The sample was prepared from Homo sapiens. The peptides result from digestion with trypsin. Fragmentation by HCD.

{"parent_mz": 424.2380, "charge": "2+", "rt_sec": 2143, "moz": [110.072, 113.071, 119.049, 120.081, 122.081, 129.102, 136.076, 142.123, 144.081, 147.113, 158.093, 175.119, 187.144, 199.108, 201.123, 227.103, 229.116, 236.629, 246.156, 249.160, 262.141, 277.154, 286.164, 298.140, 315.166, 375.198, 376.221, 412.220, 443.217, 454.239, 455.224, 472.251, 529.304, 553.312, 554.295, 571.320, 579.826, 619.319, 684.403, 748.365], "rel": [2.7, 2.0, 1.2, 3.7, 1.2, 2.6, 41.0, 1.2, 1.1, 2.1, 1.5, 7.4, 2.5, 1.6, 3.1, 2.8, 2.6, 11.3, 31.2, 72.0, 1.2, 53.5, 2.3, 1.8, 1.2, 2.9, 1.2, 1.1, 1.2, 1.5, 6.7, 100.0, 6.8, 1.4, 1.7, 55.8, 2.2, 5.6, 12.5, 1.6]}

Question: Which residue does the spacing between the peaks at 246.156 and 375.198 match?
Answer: The residue matching the gap of 129.042 is glutamine (Q) with deamidation, residue mass 129.043.

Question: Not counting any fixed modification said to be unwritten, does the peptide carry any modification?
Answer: Yes (deamidation on Q5).

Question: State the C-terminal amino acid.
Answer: Residue: arginine (R).

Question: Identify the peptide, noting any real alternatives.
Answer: YLVPQ(deam)AR
Certainty: near certain, 99%

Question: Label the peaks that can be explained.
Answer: [(472.251, "y4"), (249.160, "a2"), (571.320, "y5"), (277.154, "b2"), (136.076, "Y immonium"), (246.156, "y2"), (684.403, "y6"), (236.629, "y4²⁺"), (175.119, "y1"), (455.224, "y4-NH3"), (375.198, "y3"), (227.103, "int. PQ(deam)"), (286.164, "y5²⁺"), (298.140, "int. PQ(deam)A"), (554.295, "y5-NH3"), (199.108, "int. PQ(deam)-CO"), (454.239, "y4-H2O"), (158.093, "y1-NH3"), (376.221, "b3")]

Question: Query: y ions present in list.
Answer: y1, y2, y3, y4, y5 and y6.

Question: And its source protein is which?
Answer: Lon protease homolog, mitochondrial (LONP1, P36776), residues 673 to 679.